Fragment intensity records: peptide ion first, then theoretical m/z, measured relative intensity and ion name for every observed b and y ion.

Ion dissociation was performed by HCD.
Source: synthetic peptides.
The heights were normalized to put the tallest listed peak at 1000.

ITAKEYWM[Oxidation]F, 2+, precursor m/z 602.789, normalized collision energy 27
Peak: 166.09 / 414 (y1)
Peak: 215.14 / 704 (b2)
Peak: 286.18 / 16 (b3)
Peak: 313.12 / 756 (y2)
Peak: 414.27 / 61 (b4)
Peak: 446.73 / 276 (b7^2)
Peak: 499.20 / 238 (y3)
Peak: 520.25 / 550 (b8^2)
Peak: 543.31 / 136 (b5)
Peak: 546.25 / 34 (y8^2)
Peak: 662.26 / 51 (y4)
Peak: 706.38 / 337 (b6)
Peak: 791.31 / 33 (y5)
Peak: 892.46 / 881 (b7)
Peak: 919.40 / 186 (y6)
Peak: 990.44 / 1000 (y7)
Peak: 1039.49 / 245 (b8)
Peak: 1091.49 / 730 (y8)

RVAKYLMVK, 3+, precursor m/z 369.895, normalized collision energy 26
Peak: 147.11 / 1000 (y1)
Peak: 246.18 / 406 (y2)
Peak: 256.18 / 174 (b2)
Peak: 309.69 / 443 (b5^2)
Peak: 327.21 / 590 (b3)
Peak: 366.23 / 264 (b6^2)
Peak: 377.22 / 665 (y3)
Peak: 426.75 / 183 (y7^2)
Peak: 431.75 / 119 (b7^2)
Peak: 455.31 / 956 (b4)
Peak: 490.31 / 799 (y4)
Peak: 618.37 / 119 (b5)
Peak: 653.37 / 437 (y5)
Peak: 731.46 / 96 (b6)

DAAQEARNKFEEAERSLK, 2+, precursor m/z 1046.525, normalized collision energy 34
Peak: 147.11 / 84 (y1)
Peak: 187.07 / 134 (b2)
Peak: 258.11 / 164 (b3)
Peak: 347.23 / 86 (y3)
Peak: 503.33 / 176 (y4)
Peak: 703.41 / 169 (y6)
Peak: 742.35 / 51 (b7)
Peak: 789.42 / 324 (y13^2)
Peak: 832.45 / 183 (y7)
Peak: 853.94 / 97 (y14^2)
Peak: 873.41 / 221 (b15^2)
Peak: 916.93 / 88 (b16^2)
Peak: 973.47 / 90 (b17^2)
Peak: 989.01 / 1000 (y17^2)
Peak: 1108.56 / 139 (y9)
Peak: 1236.66 / 76 (y10)
Peak: 1260.60 / 112 (b11)

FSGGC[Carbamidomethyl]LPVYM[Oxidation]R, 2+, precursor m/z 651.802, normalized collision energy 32
Peak: 175.12 / 55 (y1)
Peak: 235.11 / 123 (b2)
Peak: 292.13 / 18 (b3)
Peak: 322.15 / 48 (y2)
Peak: 341.17 / 43 (y5^2)
Peak: 349.15 / 39 (b4)
Peak: 397.72 / 8 (y6^2)
Peak: 485.22 / 87 (y3)
Peak: 509.18 / 44 (b5)
Peak: 584.29 / 40 (y4)
Peak: 622.27 / 24 (b6)
Peak: 681.34 / 1000 (y5)
Peak: 794.42 / 161 (y6)
Peak: 954.45 / 67 (y7)
Peak: 1011.48 / 59 (y8)
Peak: 1068.50 / 177 (y9)
Peak: 1155.53 / 82 (y10)

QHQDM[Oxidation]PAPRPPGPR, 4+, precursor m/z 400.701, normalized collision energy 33
Peak: 175.12 / 62 (y1)
Peak: 213.63 / 6 (y4^2)
Peak: 255.11 / 72 (b4^2)
Peak: 259.49 / 11 (y7^3)
Peak: 262.15 / 55 (y5^2)
Peak: 266.12 / 43 (b2)
Peak: 272.17 / 16 (y2)
Peak: 315.52 / 15 (y9^3)
Peak: 328.63 / 52 (b5^2)
Peak: 329.19 / 23 (y3)
Peak: 340.20 / 12 (y6^2)
Peak: 377.15 / 68 (b6^2)
Peak: 388.73 / 1000 (y7^2)
Peak: 392.19 / 4 (b10^3)
Peak: 394.18 / 23 (b3)
Peak: 424.25 / 169 (y8^2)
Peak: 426.25 / 76 (y4)
Peak: 472.77 / 826 (y9^2)
Peak: 509.21 / 140 (b4)
Peak: 523.30 / 329 (y5)
Peak: 546.29 / 4 (y10^2)
Peak: 656.25 / 107 (b5)
Peak: 776.45 / 9 (y7)